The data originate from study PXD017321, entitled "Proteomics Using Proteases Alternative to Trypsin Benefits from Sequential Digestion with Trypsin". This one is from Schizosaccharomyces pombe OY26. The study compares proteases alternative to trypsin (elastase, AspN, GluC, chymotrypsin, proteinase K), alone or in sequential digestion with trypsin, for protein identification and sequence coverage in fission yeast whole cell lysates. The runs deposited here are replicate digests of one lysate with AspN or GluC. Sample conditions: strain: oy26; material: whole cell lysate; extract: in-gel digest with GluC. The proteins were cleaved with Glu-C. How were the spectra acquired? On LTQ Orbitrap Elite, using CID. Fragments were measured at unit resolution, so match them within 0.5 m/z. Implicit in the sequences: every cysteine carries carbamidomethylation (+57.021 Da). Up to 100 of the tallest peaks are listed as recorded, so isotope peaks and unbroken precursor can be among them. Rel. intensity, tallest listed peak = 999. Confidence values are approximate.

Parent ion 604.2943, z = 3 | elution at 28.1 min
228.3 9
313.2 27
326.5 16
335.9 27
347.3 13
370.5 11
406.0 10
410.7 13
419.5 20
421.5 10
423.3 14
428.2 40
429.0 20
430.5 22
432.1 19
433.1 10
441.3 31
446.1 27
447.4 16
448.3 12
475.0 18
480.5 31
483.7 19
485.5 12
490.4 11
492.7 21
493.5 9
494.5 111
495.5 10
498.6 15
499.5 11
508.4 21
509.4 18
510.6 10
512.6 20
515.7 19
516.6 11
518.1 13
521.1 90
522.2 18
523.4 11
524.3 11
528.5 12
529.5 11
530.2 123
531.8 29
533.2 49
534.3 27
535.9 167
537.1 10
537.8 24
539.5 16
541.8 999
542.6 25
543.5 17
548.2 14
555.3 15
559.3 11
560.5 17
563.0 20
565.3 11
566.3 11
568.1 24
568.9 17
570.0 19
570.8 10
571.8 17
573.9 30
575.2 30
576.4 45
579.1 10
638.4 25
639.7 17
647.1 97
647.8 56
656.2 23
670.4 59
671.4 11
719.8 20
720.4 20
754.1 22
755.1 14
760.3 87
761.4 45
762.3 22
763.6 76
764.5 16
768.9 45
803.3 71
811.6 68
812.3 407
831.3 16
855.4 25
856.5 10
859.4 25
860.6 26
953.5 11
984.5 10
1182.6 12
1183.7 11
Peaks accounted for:
428.2 → y_7^2
492.7 → y_8^2
533.2 → y_4
535.9 → y_14-H2O^3
541.8 → y_14^3
647.1 → y_11-H2O^2
670.4 → y_5
671.4 → y_5 13C
760.3 → b_14-NH3^2
763.6 → y_13^2
812.3 → y_14^2
855.4 → y_7
856.5 → y_7 13C
Hits:
1. STPSKQPTEGQHTRQE [99%]
Modified residues: none
Mass error: +0.3 ppm
Matched intensity: 51%
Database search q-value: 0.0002
Source protein: Oxysterol-binding protein homolog C2F12.05c (SPBC2F12.05c, O14340)
Location: 711-726
Taxon: Schizosaccharomyces pombe
Measured neutral mass: 1809.861 Da
Residues whose order the peaks leave open: S1-T2, S4-T8, G10-Q11, T13-E16